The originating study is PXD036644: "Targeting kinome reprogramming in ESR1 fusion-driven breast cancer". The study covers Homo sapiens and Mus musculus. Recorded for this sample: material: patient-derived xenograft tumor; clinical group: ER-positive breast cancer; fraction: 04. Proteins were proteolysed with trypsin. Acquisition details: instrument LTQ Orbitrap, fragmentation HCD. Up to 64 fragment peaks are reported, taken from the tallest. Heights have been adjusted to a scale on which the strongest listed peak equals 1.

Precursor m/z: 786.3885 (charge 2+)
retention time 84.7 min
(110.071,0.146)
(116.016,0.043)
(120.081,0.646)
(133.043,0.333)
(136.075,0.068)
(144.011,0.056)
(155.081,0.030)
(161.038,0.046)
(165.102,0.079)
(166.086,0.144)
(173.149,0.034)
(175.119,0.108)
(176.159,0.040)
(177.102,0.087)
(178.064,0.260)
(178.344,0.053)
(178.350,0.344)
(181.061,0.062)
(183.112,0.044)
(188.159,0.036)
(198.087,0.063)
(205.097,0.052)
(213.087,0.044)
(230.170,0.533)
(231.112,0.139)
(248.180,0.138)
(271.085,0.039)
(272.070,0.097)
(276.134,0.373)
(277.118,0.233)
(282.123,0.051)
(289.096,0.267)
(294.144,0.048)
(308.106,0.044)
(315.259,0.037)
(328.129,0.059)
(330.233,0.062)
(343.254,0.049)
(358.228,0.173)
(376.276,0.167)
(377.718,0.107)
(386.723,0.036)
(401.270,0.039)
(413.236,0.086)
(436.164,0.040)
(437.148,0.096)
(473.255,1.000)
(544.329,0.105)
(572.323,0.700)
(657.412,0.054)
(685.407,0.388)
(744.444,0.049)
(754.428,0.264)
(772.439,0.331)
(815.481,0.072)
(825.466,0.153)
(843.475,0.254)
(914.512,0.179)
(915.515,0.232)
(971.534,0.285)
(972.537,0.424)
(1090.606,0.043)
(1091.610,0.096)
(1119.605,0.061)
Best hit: (+229.16)-QDVISAAGFC(+57.02)QF
Probability: 99%
Modifications: a TMT 6/10/11-plex tag on the N-terminus and carbamidomethylation on C10 | Matched intensity: 67% | Backbone bonds with an ion: 10 of 11 | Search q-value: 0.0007 | Measured neutral mass: 1570.762 Da | Residues the ladder does not order: F9-C10
Ions assigned: 166.09 = y(1), 294.14 = y(2), 358.23 = b(1), 473.26 = b(2), 572.32 = b(3), 685.41 = b(4), 772.44 = b(5), 843.48 = b(6), 914.51 = b(7), 971.53 = b(8), 276.13 = y(2)-H2O, 277.12 = y(2)-NH3, 436.16 = y(3)-H2O, 437.15 = y(3)-NH3, 754.43 = b(5)-H2O, 825.47 = b(6)-H2O, 330.23 = a(1), 544.33 = a(3), 657.41 = a(4), 744.44 = a(5), 815.48 = a(6), 177.10 = internal GF-CO, 205.10 = internal GF, 289.10 = internal C(+57.02)Q, 308.11 = internal FC(+57.02), 120.08 = imm(F), 133.04 = imm(C(cam)), 230.17 = intact tag